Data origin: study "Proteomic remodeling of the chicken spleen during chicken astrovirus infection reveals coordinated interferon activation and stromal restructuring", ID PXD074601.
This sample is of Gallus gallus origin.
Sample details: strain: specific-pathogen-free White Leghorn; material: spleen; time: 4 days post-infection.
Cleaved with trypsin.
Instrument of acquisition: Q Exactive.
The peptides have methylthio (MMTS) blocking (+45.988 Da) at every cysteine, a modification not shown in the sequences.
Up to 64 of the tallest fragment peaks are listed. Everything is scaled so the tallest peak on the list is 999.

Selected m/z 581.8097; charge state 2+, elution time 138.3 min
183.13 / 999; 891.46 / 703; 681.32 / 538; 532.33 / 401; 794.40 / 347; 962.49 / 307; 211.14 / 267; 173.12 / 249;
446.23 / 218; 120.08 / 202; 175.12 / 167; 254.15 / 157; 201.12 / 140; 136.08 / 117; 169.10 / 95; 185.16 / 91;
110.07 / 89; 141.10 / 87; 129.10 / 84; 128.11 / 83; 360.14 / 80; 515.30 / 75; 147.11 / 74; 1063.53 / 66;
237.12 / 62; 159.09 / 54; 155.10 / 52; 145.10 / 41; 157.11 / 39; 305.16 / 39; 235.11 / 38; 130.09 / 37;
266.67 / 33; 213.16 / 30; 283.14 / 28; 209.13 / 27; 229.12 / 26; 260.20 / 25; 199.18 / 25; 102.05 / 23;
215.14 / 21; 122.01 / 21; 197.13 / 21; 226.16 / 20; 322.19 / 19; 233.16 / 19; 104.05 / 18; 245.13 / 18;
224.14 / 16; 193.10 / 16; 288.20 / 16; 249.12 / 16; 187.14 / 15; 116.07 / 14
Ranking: {"VTAPLCPIFR": "almost certain"}
Modified residues: only the fixed ones
Molecular formula: C53H87N13O12S2
Intensity explained: 55%
Backbone bonds with an ion: 8 of 9
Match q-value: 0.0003
Protein match: P2X purinoceptor (P2RX7, A0A8V1A1T0)
Location: 223-232
Precursor neutral mass: 1161.605 Da
Ion assignments: {"175.12": "y1 +R", "322.19": "y2 +F", "532.33": "y4 +PI", "681.32": "y5 +C", "794.40": "y6 +L", "891.46": "y7 +P", "446.23": "y7^2+", "962.49": "y8 +A", "1063.53": "y9 +T", "305.16": "y2-NH3", "515.30": "y4-NH3", "254.15": "b3-H2O", "211.14": "int PL", "360.14": "int PLC", "120.08": "imm. F"}